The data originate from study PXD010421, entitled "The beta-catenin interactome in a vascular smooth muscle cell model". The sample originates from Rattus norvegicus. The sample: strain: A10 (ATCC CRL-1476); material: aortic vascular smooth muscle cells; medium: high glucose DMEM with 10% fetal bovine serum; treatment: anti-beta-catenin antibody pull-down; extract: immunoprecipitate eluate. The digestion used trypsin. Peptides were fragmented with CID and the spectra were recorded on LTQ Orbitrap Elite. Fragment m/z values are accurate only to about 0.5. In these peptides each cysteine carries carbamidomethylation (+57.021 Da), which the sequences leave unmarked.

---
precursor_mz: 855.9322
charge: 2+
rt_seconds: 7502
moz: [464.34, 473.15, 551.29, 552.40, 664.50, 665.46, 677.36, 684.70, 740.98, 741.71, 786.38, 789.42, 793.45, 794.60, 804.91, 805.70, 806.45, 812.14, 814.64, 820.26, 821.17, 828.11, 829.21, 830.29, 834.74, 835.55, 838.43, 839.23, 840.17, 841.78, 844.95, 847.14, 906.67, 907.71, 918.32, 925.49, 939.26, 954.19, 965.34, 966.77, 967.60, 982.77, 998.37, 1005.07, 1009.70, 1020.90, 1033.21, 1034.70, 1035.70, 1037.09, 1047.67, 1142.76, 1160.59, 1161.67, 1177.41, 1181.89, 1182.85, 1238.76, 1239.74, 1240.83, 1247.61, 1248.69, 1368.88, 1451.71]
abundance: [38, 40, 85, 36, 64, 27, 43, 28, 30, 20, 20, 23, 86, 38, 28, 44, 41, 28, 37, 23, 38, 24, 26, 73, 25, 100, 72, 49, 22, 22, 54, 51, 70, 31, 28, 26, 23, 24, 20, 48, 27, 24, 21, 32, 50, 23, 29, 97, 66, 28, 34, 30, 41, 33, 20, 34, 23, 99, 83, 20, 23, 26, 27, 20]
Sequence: DDLEGFQLEISGFLK - high
Mods: none
Formula: C78H119N17O26
Theoretical neutral mass: 1709.8512 Da
Precursor mass error: -0.8 ppm
Intensity explained: 49%
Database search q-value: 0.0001
Neutral mass: 1709.850 Da
Interpreted peaks: y4+ = 464.34, b4+ = 473.15, y5+ = 551.29, y5+ iso1 = 552.40, y6+ = 664.50, y6+ iso1 = 665.46, b6+ = 677.36, y12++ = 684.70, y13++ = 740.98, y7+ = 793.45, y7+ iso1 = 794.60, precursor-H2O++ = 847.14, y8+ = 906.67, y8+ iso1 = 907.71, y9+ = 1034.70, y9+ iso1 = 1035.70, b9+ = 1047.67, b10+ = 1160.59, b10+ iso1 = 1161.67, y10+ = 1181.89, y10+ iso1 = 1182.85, y11+ = 1238.76, y11+ iso1 = 1239.74, b11+ = 1247.61, b13+ = 1451.71